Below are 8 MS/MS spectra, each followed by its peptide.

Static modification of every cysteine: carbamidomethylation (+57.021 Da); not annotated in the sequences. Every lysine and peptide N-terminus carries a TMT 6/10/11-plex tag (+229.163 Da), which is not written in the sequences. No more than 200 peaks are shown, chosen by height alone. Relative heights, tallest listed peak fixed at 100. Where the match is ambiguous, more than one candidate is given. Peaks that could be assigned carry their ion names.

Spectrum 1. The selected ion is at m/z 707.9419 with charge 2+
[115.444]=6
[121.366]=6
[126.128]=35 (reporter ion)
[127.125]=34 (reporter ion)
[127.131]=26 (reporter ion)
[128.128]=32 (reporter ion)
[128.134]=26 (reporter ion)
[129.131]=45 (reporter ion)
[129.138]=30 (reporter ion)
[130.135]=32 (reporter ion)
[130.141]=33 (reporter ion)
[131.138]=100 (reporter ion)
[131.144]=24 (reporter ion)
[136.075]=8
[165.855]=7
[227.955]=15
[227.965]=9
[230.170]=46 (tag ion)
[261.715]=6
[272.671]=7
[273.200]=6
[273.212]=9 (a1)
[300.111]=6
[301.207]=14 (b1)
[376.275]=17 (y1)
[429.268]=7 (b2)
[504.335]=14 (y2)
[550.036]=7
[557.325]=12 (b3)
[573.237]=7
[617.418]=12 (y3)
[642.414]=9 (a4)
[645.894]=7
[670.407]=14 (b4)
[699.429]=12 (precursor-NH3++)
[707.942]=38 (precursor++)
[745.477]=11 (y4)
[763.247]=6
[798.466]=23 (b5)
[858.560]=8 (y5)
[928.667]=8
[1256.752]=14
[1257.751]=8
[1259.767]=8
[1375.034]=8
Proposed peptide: AQQLQLQK (0.99)
Molecular formula: C57[13C]8H113N15[15N]2O17
Error: -1.2 ppm
Cleavages seen: 7 of 7
Precursor neutral mass: 1413.869 Da

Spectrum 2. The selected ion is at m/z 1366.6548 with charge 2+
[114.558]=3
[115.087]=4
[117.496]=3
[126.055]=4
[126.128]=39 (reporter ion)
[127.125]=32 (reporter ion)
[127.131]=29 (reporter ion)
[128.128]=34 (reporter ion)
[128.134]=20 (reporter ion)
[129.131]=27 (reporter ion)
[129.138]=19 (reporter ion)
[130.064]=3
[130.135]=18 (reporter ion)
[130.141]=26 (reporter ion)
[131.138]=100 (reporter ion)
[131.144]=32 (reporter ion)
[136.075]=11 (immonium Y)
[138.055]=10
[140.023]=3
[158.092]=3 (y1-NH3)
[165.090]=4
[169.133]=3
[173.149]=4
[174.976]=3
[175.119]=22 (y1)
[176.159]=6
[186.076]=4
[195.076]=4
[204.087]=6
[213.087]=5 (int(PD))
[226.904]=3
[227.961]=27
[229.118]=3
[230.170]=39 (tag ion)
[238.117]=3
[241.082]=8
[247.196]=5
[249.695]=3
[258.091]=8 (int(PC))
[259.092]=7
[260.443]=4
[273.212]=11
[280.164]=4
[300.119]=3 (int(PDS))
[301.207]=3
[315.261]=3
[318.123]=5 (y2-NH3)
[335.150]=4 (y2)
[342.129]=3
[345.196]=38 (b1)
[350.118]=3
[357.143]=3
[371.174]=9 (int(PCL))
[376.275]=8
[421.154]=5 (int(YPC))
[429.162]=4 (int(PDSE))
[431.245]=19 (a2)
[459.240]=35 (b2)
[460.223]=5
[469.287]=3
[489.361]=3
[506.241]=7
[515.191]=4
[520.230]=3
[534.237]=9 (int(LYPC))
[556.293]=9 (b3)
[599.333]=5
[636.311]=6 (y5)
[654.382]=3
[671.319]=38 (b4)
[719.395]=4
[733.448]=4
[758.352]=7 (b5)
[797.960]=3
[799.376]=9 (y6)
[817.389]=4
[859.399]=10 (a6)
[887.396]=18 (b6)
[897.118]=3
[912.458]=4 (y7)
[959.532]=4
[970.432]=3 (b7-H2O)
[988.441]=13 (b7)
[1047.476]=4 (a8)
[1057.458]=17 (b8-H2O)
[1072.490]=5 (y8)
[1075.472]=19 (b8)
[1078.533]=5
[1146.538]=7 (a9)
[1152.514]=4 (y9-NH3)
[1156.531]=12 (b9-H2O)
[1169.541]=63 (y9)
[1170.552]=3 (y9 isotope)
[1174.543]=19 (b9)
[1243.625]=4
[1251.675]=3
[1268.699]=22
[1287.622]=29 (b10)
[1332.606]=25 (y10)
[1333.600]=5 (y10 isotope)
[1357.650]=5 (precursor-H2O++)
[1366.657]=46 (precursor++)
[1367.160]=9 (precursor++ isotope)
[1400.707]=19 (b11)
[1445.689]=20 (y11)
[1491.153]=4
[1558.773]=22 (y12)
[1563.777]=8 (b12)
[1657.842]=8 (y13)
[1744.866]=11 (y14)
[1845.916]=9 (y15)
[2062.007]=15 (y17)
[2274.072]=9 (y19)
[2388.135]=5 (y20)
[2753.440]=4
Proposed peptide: DNPDSETSVLLYPCLYSTICR (0.99)
Molecular formula: C115[13C]4H187N28[15N]O40S2
Error: -3.1 ppm
Cleavages seen: 18 of 20
Precursor neutral mass: 2731.295 Da

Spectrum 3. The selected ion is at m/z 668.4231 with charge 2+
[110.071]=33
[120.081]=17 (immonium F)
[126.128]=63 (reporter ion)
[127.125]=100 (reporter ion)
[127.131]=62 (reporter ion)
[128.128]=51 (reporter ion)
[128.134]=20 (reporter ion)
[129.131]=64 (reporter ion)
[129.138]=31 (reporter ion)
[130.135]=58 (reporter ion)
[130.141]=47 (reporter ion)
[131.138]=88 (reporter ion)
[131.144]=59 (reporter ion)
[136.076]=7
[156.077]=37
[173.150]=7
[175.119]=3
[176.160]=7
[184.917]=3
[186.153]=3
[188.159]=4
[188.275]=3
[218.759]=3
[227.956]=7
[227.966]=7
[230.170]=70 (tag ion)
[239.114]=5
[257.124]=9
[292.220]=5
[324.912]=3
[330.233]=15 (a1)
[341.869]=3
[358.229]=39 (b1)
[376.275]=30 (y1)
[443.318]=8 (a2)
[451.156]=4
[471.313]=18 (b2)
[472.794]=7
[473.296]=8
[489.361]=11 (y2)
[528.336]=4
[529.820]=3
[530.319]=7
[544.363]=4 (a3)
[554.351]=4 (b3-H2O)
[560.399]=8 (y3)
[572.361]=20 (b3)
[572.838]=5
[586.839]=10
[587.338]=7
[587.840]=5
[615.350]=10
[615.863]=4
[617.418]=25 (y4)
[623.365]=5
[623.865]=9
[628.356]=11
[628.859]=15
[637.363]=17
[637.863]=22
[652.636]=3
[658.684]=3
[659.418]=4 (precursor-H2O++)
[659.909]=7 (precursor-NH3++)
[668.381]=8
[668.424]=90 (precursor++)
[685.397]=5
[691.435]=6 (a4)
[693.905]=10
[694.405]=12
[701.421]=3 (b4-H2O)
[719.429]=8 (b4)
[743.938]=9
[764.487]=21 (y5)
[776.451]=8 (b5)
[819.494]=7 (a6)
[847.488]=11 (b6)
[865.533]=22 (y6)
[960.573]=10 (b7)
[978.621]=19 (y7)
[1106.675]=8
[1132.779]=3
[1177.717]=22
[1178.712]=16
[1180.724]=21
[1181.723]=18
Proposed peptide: QLTFGALK (0.99)
Molecular formula: C57[13C]8H108N12[15N]2O15
Error: -0.8 ppm
Cleavages seen: 7 of 7
Protein match: Fatty acid synthase (FASN1, B7Z001)
Species: Drosophila melanogaster
Precursor neutral mass: 1334.832 Da

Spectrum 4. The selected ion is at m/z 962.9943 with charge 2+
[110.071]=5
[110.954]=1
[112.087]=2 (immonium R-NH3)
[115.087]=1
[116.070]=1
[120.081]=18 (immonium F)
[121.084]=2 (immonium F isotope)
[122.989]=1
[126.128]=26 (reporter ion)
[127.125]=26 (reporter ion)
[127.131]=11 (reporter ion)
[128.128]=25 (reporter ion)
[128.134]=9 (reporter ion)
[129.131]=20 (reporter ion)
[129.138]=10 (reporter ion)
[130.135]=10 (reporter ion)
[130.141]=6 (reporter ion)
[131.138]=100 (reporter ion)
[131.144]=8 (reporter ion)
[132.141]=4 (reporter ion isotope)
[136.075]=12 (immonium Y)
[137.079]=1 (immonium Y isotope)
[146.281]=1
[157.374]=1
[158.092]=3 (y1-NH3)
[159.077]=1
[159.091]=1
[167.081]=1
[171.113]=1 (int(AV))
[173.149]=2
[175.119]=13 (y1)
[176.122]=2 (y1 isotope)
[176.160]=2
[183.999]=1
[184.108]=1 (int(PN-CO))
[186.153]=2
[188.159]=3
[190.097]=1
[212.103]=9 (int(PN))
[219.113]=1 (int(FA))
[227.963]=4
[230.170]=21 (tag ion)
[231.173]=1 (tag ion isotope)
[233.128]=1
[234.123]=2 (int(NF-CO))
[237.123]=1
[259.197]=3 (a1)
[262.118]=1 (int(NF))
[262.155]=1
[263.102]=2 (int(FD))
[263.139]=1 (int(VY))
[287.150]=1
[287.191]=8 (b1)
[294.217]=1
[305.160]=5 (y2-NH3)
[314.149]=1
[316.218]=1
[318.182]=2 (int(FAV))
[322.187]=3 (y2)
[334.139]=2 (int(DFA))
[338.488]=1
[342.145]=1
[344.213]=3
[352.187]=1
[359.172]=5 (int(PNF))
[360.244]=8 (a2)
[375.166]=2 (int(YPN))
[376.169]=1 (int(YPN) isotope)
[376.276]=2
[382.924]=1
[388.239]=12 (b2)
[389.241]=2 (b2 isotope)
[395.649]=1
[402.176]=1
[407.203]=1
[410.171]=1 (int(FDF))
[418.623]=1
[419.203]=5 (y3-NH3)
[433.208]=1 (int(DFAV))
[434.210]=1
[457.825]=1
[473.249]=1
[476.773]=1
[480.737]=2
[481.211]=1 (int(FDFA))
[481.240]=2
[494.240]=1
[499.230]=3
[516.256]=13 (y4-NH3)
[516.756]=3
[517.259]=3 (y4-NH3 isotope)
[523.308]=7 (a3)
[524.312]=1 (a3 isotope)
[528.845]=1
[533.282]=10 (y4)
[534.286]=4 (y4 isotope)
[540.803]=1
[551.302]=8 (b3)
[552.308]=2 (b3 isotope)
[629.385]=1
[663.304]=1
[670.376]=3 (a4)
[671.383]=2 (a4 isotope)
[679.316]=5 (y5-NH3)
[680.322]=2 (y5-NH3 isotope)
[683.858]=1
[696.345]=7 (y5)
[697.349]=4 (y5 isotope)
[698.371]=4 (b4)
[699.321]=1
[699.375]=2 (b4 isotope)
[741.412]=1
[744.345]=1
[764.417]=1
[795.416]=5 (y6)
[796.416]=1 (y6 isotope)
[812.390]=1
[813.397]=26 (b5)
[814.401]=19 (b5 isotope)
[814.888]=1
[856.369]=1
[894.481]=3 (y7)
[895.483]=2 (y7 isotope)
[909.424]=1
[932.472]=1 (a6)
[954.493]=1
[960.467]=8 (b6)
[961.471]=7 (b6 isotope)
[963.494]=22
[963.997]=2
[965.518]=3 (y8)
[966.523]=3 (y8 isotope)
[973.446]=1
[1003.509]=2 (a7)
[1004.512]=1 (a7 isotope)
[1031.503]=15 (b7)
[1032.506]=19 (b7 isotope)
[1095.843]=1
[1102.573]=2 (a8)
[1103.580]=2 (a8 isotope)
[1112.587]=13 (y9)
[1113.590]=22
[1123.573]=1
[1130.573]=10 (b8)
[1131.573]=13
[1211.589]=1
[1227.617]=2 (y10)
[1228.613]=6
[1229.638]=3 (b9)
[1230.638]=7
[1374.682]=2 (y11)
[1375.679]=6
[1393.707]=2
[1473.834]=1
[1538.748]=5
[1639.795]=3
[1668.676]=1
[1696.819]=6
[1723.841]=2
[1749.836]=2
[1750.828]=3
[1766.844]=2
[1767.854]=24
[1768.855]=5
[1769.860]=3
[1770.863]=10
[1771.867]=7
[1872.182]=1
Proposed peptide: GTYFDFAVVYPNFR (0.99)
Molecular formula: C91[13C]4H130N19[15N]O23
Error: +0.9 ppm
Cleavages seen: 12 of 13
Protein match: Histone deacetylase complex subunit SAP18 (Bin1, Q9VEX9)
Species: Drosophila melanogaster
Precursor neutral mass: 1923.974 Da

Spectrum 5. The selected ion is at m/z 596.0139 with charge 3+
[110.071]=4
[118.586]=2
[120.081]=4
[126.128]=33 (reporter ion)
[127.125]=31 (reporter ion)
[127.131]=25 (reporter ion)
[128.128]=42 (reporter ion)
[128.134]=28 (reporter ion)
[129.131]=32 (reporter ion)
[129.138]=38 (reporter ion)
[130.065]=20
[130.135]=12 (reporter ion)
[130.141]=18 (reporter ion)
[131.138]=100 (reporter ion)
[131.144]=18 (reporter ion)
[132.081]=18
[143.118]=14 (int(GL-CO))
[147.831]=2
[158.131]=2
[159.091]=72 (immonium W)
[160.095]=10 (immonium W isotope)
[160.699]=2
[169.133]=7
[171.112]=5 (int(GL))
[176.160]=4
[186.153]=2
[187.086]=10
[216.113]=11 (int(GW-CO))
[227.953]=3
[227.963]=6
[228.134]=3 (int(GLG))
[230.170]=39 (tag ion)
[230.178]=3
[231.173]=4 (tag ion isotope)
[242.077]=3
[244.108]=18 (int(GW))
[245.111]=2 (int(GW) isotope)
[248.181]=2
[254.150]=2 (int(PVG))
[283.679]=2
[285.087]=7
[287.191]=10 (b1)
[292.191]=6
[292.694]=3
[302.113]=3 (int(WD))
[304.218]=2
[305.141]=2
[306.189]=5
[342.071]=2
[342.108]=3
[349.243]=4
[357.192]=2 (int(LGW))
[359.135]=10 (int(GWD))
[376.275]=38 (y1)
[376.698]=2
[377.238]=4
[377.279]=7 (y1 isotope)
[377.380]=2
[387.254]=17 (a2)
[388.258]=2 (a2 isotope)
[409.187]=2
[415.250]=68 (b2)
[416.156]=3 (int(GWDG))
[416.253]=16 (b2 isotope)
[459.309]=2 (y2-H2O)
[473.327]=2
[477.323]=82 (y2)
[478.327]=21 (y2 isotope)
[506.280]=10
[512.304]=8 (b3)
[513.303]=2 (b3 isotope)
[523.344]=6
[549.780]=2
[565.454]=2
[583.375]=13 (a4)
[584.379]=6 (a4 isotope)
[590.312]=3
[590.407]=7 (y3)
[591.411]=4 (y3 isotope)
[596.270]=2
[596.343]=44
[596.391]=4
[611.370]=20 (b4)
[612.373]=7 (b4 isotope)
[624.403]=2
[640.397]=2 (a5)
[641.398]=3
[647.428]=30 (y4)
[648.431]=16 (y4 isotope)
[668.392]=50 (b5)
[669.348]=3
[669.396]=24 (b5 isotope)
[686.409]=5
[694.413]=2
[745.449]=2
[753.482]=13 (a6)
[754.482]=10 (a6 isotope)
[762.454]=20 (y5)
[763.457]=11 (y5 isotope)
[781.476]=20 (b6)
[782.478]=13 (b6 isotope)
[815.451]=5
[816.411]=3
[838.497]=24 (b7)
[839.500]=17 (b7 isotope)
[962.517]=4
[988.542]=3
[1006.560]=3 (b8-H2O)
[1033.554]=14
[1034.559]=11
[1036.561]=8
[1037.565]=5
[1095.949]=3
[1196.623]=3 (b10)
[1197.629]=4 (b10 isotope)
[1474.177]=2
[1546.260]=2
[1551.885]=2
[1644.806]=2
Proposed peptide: GQPVGLGWDGITK (0.99)
Molecular formula: C76[13C]8H134N18[15N]2O22
Error: +0.5 ppm
Cleavages seen: 12 of 12
Precursor neutral mass: 1785.020 Da

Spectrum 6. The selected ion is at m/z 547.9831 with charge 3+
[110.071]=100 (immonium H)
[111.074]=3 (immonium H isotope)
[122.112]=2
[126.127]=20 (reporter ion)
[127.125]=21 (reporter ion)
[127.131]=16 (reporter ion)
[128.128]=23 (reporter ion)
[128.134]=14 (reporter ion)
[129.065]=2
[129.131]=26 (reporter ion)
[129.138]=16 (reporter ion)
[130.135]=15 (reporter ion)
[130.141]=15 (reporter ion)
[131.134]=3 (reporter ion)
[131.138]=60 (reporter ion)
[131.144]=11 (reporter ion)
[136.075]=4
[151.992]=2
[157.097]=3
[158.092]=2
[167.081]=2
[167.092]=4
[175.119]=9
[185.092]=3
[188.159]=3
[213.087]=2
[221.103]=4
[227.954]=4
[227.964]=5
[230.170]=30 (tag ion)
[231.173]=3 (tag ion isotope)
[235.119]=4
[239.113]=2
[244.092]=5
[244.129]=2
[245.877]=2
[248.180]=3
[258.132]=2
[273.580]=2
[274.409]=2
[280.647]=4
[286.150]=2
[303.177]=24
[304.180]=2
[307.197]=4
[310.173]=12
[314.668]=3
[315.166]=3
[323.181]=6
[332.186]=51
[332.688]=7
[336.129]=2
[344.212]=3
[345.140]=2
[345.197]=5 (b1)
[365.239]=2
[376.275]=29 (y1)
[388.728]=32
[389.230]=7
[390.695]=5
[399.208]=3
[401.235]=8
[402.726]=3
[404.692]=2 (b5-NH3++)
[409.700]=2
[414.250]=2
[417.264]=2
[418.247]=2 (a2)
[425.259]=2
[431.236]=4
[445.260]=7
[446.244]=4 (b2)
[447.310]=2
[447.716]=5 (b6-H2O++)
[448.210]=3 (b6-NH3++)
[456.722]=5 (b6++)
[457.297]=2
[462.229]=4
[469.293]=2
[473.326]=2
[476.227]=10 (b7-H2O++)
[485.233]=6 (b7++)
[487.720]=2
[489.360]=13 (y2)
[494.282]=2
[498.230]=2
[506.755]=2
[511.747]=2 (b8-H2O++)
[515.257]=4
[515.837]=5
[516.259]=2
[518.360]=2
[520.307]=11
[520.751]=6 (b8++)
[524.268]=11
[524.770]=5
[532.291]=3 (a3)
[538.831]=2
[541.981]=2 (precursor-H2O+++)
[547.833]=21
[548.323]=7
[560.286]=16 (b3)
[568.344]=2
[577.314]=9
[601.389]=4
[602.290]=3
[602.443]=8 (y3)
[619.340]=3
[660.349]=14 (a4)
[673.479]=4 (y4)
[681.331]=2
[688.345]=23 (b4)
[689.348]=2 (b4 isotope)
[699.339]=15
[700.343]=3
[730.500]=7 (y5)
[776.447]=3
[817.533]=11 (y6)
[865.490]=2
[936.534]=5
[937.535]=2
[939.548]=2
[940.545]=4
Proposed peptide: DTNQHSGALIK (0.99)
Molecular formula: C65[13C]8H122N18[15N]2O22
Error: +1.4 ppm
Cleavages seen: 10 of 10
Protein match: Mushroom body defect, isoform H (mud, Q8IR55)
Species: Drosophila melanogaster
Precursor neutral mass: 1640.927 Da

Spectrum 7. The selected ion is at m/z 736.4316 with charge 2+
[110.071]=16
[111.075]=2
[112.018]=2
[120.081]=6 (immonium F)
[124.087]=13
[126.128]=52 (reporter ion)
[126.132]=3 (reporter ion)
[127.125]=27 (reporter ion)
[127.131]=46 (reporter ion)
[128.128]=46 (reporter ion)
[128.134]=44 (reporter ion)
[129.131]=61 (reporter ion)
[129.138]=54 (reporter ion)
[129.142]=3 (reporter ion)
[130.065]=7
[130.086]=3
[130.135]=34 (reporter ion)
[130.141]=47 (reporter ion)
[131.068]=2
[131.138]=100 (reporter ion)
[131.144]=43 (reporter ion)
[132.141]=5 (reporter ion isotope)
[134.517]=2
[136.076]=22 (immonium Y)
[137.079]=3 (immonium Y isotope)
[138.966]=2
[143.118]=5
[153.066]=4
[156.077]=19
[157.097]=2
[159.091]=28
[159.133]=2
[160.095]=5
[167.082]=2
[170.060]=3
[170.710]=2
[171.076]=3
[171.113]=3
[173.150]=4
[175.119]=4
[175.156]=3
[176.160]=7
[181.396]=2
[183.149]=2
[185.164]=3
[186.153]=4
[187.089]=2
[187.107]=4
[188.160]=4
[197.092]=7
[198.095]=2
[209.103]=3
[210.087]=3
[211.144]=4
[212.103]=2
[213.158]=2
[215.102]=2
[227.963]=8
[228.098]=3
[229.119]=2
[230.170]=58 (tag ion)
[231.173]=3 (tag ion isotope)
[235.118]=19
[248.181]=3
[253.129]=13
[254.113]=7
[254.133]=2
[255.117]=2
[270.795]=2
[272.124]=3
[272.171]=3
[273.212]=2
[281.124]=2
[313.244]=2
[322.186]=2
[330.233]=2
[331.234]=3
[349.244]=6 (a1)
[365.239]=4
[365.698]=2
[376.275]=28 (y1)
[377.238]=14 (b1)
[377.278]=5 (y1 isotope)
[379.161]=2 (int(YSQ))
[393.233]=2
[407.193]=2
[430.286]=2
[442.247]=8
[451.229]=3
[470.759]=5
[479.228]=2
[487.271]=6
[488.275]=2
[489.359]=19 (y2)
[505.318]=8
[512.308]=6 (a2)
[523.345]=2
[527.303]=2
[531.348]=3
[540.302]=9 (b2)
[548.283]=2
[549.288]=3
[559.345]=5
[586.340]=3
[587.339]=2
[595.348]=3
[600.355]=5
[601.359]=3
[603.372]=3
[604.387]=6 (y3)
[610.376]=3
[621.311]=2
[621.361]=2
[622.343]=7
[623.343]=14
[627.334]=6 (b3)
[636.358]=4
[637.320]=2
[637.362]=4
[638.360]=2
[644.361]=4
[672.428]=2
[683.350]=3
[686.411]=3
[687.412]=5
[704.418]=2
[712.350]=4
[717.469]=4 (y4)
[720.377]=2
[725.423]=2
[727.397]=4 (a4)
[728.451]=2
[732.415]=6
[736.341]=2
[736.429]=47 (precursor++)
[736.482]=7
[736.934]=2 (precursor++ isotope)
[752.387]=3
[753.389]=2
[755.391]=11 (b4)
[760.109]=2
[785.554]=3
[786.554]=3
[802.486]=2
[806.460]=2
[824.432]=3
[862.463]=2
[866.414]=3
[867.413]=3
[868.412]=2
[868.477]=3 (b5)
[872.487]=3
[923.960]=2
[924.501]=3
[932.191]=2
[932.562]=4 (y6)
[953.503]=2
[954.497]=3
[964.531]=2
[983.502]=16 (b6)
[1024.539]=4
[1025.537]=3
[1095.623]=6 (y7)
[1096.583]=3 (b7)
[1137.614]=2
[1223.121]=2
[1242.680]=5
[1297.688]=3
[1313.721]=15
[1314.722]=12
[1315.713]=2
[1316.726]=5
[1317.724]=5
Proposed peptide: FYSQIDLK (0.99)
Molecular formula: C64[13C]8H112N12[15N]2O18
Error: -0.1 ppm
Cleavages seen: 7 of 7
Protein match: Queuosine 5'-phosphate N-glycosylase/hydrolase (Dmel\CG9752, Q9W2I2)
Species: Drosophila melanogaster
Precursor neutral mass: 1470.849 Da

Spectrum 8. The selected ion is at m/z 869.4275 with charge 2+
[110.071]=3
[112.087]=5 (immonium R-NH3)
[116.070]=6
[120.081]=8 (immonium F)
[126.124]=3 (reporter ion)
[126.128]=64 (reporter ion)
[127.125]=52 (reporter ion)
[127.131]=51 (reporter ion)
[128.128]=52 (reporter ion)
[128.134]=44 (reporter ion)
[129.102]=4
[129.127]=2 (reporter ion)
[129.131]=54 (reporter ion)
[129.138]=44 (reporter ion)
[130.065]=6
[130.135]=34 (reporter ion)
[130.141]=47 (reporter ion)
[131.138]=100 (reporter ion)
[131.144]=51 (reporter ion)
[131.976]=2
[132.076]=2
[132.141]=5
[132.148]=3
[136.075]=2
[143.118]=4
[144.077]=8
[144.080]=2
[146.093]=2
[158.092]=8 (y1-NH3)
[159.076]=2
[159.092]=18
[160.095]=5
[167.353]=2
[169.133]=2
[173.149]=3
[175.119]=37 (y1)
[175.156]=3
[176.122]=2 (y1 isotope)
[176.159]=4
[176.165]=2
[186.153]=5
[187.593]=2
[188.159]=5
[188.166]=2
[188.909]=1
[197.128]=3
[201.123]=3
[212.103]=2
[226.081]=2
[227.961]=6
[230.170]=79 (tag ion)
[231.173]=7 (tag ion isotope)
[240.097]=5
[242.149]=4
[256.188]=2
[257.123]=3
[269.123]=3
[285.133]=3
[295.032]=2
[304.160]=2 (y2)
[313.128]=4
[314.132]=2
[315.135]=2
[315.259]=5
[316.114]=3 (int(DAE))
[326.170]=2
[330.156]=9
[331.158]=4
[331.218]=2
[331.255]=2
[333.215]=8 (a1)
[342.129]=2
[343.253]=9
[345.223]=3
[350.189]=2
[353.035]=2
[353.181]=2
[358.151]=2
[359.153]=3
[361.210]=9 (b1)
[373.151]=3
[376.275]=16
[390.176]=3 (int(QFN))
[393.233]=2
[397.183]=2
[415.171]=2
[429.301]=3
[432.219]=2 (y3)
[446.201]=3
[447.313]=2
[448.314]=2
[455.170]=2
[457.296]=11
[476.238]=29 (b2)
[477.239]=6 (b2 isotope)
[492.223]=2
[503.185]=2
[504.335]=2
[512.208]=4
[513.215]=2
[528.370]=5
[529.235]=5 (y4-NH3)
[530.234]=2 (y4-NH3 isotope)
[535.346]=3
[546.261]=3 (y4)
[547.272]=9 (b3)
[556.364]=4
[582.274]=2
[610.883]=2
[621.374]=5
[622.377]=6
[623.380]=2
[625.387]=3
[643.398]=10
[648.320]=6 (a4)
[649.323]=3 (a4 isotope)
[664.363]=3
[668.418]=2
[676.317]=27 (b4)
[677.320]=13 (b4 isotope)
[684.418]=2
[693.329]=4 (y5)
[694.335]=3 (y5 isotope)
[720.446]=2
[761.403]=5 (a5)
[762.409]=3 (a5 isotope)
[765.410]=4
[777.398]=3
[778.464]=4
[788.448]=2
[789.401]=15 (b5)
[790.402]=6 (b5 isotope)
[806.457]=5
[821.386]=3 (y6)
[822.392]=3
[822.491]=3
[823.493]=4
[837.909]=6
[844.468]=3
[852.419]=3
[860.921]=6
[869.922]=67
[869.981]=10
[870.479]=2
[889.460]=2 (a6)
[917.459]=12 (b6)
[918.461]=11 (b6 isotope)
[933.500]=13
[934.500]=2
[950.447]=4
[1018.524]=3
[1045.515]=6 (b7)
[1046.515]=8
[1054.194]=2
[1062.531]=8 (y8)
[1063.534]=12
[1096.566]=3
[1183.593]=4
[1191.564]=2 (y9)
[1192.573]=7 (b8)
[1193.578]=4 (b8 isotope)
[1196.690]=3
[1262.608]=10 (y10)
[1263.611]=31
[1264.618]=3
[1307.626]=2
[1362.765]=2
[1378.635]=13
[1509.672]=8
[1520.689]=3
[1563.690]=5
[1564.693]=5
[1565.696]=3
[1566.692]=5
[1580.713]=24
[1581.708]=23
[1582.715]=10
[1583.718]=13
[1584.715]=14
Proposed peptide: MDAELQQFNQER (0.99)
Molecular formula: C70[13C]4H117N20[15N]O25S
Error: +2.9 ppm
Cleavages seen: 11 of 11
Protein match: Serine/threonine-protein kinase Tao (Tao, Q0KHQ5)
Species: Drosophila melanogaster
Precursor neutral mass: 1736.840 Da

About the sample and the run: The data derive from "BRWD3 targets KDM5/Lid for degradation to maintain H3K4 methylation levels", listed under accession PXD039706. Sample source (organism): Drosophila melanogaster. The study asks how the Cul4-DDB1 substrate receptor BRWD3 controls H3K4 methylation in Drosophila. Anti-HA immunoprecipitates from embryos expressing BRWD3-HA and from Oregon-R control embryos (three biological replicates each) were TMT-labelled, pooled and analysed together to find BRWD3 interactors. Experimental condition: material: embryos; time: 18-24 h after egg laying; extract: anti-HA immunoprecipitation; mixed conditions: BRWD3-HA IP and Oregon-R control IP, 3 replicates each. The digestion used trypsin. Recorded with HCD fragmentation (instrument: Orbitrap Fusion).